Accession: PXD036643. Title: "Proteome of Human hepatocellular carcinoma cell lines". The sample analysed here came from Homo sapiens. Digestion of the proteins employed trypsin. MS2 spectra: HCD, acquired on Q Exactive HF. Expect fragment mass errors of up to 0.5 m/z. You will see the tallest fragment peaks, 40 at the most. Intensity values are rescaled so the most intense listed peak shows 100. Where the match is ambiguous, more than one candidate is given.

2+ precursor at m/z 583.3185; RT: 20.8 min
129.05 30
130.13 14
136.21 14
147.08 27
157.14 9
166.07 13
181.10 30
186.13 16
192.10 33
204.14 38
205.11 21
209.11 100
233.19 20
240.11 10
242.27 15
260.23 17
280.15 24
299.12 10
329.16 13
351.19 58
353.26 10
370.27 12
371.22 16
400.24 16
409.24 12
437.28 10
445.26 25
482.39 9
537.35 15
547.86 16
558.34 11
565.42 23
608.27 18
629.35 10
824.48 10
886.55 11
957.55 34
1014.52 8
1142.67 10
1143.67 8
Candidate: AHAEQAIGQLK
Assignment confidence: firm
Not ruled out: n/a
Molecular formula: C50H84N16O16 | Error: -2.3 ppm | Explained intensity: 53% | Backbone bonds with an ion: 9 of 10 | Protein match: Bile acid-CoA:amino acid N-acyltransferase (BAAT, Q14032) | Residues: 335-345 | Taxon: Homo sapiens | Neutral mass: 1164.622 Da
Peak assignments:
129.05 30 y1-H2O
130.13 14 n/a
136.21 14 n/a
147.08 27 y1
157.14 9 n/a
166.07 13 n/a
181.10 30 a2
186.13 16 n/a
192.10 33 n/a
204.14 38 n/a
205.11 21 n/a
209.11 100 b2
233.19 20 n/a
240.11 10 n/a
242.27 15 y2-H2O
260.23 17 y2
280.15 24 b3
299.12 10 n/a
329.16 13 n/a
351.19 58 n/a
353.26 10 n/a
370.27 12 y3-H2O
371.22 16 y3-NH3
400.24 16 n/a
409.24 12 b4
437.28 10 n/a
445.26 25 y4
482.39 9 n/a
537.35 15 b5
547.86 16 y10^2
558.34 11 y5
565.42 23 n/a
608.27 18 b6
629.35 10 y6
824.48 10 n/a
886.55 11 y8
957.55 34 y9
1014.52 8 n/a
1142.67 10 n/a
1143.67 8 n/a